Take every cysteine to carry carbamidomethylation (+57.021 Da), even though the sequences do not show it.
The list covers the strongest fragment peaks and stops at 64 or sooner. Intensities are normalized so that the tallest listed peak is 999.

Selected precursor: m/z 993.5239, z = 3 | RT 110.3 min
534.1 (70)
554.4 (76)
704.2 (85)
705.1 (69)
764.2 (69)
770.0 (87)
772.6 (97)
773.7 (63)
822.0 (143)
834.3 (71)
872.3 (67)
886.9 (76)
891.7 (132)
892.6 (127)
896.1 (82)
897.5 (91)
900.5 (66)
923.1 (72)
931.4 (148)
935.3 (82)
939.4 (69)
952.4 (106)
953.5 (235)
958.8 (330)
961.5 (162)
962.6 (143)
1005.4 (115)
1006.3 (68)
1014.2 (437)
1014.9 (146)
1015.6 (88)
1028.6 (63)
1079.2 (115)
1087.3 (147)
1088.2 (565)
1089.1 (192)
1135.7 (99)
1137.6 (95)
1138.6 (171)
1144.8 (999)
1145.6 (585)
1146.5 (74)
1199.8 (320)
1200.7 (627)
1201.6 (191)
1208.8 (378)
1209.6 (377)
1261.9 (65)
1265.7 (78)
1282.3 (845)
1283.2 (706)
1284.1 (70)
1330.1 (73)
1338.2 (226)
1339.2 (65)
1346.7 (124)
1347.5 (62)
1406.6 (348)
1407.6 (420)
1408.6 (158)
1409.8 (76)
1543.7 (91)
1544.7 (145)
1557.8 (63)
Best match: TSVQFQNFSPTVVHPGDLQTQLAVQTK[Label:13C(6)15N(2)], probable, 90%
PTMs: a heavy SILAC label on K27 | Formula: C126[13C]6H208N34[15N]2O42 | Matched intensity: 36% | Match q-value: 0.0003 | Protein's organism: Homo sapiens
Assigned peaks: 554.4: y5, 704.2: y13(2+), 772.6: y14(2+), 822.0: y15(2+), 952.4: b8, 961.5: y18-H2O(2+), 1014.2: y19(2+), 1135.7: y21-H2O(2+), 1137.6: y10, 1144.8: y21(2+), 1199.8: y22-H2O(2+), 1208.8: y22(2+), 1282.3: y23(2+), 1346.7: y24(2+), 1406.6: y13, 1543.7: y14

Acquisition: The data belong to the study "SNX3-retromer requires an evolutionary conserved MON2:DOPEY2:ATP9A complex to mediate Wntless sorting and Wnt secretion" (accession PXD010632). This sample is of Homo sapiens origin. The study identifies interaction partners of the retromer-associated sorting nexin SNX3 in human cells to understand how SNX3-retromer sorts the Wnt chaperone Wntless. GFP, GFP-SNX3 and GFP-SNX12 expressing RPE-1 cells were SILAC-labelled, immunoisolated with GFP traps, pooled and analysed together in one multiplexed LC-MS/MS dataset. Sample conditions: strain: RPE-1; material: cell lysate; extract: GFP nanotrap immunoprecipitation; silac channels: GFP (light), GFP-SNX3 (medium), GFP-SNX12 (heavy). The peptides come from proteins digested with trypsin. Tandem mass spectra were obtained on LTQ Orbitrap Velos by means of CID fragmentation. Expect fragment mass errors of up to 0.5 m/z.